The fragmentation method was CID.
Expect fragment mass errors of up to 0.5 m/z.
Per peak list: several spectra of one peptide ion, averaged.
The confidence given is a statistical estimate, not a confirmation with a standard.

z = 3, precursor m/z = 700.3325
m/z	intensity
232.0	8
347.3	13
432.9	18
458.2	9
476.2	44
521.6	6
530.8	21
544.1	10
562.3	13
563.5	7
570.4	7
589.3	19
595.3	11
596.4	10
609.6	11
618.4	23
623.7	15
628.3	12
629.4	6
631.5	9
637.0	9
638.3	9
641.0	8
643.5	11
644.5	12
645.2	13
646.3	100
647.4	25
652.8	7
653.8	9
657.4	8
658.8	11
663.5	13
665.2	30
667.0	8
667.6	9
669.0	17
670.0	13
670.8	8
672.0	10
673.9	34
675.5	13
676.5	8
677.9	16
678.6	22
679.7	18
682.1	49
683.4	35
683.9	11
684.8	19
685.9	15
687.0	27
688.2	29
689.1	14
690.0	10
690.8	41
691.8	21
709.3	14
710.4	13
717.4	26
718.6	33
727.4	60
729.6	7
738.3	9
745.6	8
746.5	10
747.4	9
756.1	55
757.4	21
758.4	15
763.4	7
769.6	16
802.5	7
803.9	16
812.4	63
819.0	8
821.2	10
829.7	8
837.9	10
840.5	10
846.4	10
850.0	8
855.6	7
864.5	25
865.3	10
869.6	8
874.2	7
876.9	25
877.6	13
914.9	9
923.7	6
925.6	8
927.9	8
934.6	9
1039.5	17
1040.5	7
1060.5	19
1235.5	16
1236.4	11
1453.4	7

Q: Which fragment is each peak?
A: 232.0 -> y2, 347.3 -> y3, 432.9 -> y8++, 458.2 -> y4-H2O, 476.2 -> y4, 530.8 -> y10++, 562.3 -> b5, 589.3 -> y5, 595.3 -> y11++, 618.4 -> b11++, 628.3 -> y6-H2O, 629.4 -> y6-H2O isotope, 646.3 -> y6, 647.4 -> y6 isotope, 652.8 -> y12++, 709.3 -> b6, 717.4 -> y7, 718.6 -> b13-H2O++, 727.4 -> b13++, 756.1 -> b14++, 769.6 -> y14++, 812.4 -> b15++, 846.4 -> y8-H2O or y16-H2O++, 855.6 -> y16++, 864.5 -> y8, 876.9 -> b16++, 925.6 -> b17-H2O++, 934.6 -> b17++, 1039.5 -> b9, 1040.5 -> b9 isotope, 1060.5 -> y10, 1235.5 -> b11, 1236.4 -> b11 isotope

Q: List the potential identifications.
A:
#1 FNQATFSNEPVFAGLEDGR 0.99

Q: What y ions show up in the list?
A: y2, y3, y4, y5, y6, y7, y8, y10, y11, y12, y14 and y16.

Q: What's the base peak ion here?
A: It is y6 at m/z 646.3: the last 6 residues (GLEDGR), charge 1+.

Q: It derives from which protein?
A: Uncharacterized oxidoreductase C26F1.07 (SPAC26F1.07, Q10494), residues 302 to 320.

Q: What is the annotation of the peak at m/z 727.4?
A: m/z 727.4: b13++, the first 13 residues (FNQATFSNEPVFA), charge 2+.